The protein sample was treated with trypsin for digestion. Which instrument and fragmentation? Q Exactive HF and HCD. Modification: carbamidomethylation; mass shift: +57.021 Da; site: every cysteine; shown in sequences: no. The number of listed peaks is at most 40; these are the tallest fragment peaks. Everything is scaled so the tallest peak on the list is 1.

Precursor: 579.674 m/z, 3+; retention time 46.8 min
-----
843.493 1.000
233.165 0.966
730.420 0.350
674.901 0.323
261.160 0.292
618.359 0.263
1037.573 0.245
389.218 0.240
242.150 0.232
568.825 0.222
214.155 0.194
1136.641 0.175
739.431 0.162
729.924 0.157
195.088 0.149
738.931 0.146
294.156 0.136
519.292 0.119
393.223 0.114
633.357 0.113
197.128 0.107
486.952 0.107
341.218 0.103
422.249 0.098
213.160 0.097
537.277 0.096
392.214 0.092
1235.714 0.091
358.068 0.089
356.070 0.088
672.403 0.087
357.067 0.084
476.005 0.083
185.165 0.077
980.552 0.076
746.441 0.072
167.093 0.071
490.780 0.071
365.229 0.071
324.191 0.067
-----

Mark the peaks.
  167.093 internal GH-28
  185.165 internal IV-28
  195.088 internal GH
  213.160 internal IV
  214.155 internal LQ-28
  233.165 a2
  242.150 internal LQ
  261.160 b2
  294.156 internal VGH
  341.218 internal QIV
  389.218 b3
  392.214 y4
  393.223 internal VVGH
  422.249 y8(2+)
  490.780 y9(2+)
  519.292 y10(2+)
  568.825 y11(2+)
  618.359 y12(2+)
  633.357 y6
  674.901 y13(2+)
  729.924 y14-18(2+)
  730.420 y14-17(2+)
  738.931 y14(2+)
  739.431 y14(2+) isotope
  746.441 y7
  843.493 y8
  980.552 y9
  1037.573 y10
  1136.641 y11
  1235.714 y12

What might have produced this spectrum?
1. FLQIVVGHPLLQTGSK | 0.99

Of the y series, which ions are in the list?
y4, y6, y7, y8, y9, y10, y11, y12, y13 and y14.

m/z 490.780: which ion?
You are looking at y9(2+) at m/z 490.780, which corresponds to the last 9 residues (HPLLQTGSK), charge 2+.

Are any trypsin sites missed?
Zero.